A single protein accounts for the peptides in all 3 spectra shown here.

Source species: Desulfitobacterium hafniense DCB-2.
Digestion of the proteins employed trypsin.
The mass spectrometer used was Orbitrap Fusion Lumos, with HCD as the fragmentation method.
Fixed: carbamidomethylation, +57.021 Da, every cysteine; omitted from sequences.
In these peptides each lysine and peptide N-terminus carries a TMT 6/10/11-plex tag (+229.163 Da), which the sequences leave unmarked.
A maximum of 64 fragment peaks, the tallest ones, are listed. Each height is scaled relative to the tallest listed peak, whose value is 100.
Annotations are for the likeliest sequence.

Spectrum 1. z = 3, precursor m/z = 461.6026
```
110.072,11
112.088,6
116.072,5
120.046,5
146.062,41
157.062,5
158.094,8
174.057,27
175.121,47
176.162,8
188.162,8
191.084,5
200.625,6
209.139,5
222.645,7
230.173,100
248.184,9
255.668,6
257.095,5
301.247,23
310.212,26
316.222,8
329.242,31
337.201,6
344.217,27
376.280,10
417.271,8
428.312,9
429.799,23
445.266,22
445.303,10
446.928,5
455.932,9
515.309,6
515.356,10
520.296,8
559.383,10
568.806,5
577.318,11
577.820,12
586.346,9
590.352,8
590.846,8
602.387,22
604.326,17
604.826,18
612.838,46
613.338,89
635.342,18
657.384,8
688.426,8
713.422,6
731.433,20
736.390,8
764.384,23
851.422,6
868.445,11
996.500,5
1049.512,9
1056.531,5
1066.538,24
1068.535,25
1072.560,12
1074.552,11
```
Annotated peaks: 175.121 = y1, 310.212 = y3++, 520.296 = y6++, 344.217 = b1, 445.266 = b2, 635.342 = b3, 764.384 = b4, 851.422 = b5, 158.094 = y1-NH3, 515.356 = y2-NH3, 602.387 = y3-NH3, 731.433 = y4-NH3, 316.222 = a1, 417.271 = a2, 736.390 = a4, 455.932 = precursor-NH3+++, 112.088 = imm(R-NH3), 230.173 = intact tag
Best hit: NTW(kyn)ESKR - strong

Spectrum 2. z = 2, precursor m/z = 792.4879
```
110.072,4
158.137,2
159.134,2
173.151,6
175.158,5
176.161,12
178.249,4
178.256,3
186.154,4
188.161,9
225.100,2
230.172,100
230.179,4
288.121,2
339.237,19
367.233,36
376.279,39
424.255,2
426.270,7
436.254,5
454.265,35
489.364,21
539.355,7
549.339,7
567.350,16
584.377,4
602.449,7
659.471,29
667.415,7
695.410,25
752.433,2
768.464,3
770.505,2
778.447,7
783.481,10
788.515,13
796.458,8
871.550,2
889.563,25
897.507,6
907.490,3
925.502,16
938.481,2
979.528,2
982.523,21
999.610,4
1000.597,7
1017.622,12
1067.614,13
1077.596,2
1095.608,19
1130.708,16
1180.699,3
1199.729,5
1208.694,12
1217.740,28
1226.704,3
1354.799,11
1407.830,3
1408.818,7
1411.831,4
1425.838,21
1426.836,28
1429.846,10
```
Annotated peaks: 376.279 = y1, 489.364 = y2, 602.449 = y3, 659.471 = y4, 788.515 = y5, 889.563 = y6, 1017.622 = y7, 1130.708 = y8, 1217.740 = y9, 367.233 = b1, 454.265 = b2, 567.350 = b3, 695.410 = b4, 796.458 = b5, 925.502 = b6, 982.523 = b7, 1095.608 = b8, 1208.694 = b9, 770.505 = y5-H2O, 871.550 = y6-H2O, 999.610 = y7-H2O, 1000.597 = y7-NH3, 1199.729 = y9-H2O, 436.254 = b2-H2O, 549.339 = b3-H2O, 778.447 = b5-H2O, 907.490 = b6-H2O, 1077.596 = b8-H2O, 339.237 = a1, 426.270 = a2, 539.355 = a3, 667.415 = a4, 768.464 = a5, 897.507 = a6, 1067.614 = a8, 1180.699 = a9, 783.481 = precursor-H2O++, 288.121 = TEG internal, 110.072 = imm(H), 230.172 = intact tag
Best hit: HSLQTEGLLK - very strong

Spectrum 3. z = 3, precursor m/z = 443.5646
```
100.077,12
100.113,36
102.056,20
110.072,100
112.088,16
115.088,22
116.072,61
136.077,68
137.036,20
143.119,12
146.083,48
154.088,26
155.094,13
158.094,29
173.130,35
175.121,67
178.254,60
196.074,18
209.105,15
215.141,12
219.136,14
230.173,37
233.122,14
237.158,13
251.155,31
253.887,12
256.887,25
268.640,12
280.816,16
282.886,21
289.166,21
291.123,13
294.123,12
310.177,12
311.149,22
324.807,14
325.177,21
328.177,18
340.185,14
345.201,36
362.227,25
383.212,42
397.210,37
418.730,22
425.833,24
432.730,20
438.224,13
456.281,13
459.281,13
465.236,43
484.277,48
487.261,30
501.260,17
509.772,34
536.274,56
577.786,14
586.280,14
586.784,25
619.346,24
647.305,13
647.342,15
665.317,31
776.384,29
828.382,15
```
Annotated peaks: 175.121 = y1, 328.177 = y2, 465.236 = y3, 233.122 = y3++, 536.274 = y4, 268.640 = y4++, 665.317 = y5, 828.382 = y6, 345.201 = b1, 251.155 = b2++, 397.210 = b4++, 432.730 = b5++, 501.260 = b6++, 577.786 = b7++, 158.094 = y1-NH3, 311.149 = y2-NH3, 647.305 = y5-H2O, 484.277 = b2-NH3, 647.342 = b3-NH3, 776.384 = b4-NH3, 209.105 = AH internal, 291.123 = HH(ox) internal, 102.056 = imm(E), 110.072 = imm(H), 112.088 = imm(R-NH3), 136.077 = imm(Y), 230.173 = intact tag
Best hit: DRYEAHH(ox)R - strong

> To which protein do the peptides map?
ATPase AAA-2 domain protein (Dhaf_0389, B8G1T3).

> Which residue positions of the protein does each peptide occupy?
DRYEAHHR (364-371), NTWESKR (466-472), HSLQTEGLLK (720-729).

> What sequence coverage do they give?
Together they cover 25 out of 826 residues (3%).